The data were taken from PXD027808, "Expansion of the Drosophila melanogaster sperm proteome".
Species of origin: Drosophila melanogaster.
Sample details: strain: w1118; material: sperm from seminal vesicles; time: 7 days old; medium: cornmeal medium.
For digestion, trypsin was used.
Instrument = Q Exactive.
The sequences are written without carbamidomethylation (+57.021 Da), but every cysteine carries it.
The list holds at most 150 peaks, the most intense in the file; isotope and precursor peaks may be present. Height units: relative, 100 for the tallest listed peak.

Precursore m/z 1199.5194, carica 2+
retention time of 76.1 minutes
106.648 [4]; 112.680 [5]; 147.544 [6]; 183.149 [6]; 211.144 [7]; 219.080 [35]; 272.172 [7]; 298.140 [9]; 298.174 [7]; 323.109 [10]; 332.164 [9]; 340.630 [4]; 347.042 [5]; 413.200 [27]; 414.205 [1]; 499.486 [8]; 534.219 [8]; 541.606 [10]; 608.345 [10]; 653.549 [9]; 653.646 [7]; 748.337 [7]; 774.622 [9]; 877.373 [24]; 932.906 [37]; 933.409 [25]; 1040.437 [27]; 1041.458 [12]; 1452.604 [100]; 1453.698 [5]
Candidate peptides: {"SMISDPISDPEWYESCTQPR": 0.90}
Molecular formula: C102H152N26O37S2
Calculated monoisotopic mass: 2397.0253 Da
Precursor mass error: -0.4 ppm
Backbone bonds with an ion: 8 of 19
Protein match: Dynein axonemal heavy chain 7 (Dhc36C, A0A6H2EJG3)
Position in protein: 3541-3560
Neutral mass: 2397.024 Da
What each peak is:
| m/z | ion |
|---|---|
| 183.15 | PI-CO internal |
| 211.14 | PI internal |
| 219.08 | b2 |
| 272.17 | y2 |
| 298.17 | PIS internal |
| 332.16 | b3 |
| 413.20 | ISDP internal |
| 414.21 | ISDP internal iso1 |
| 534.22 | b5 |
| 748.34 | y6 |
| 877.37 | y7 |
| 932.91 | y15++ |
| 933.41 | y15++ iso1 |
| 1040.44 | y8 |
| 1452.60 | y11 |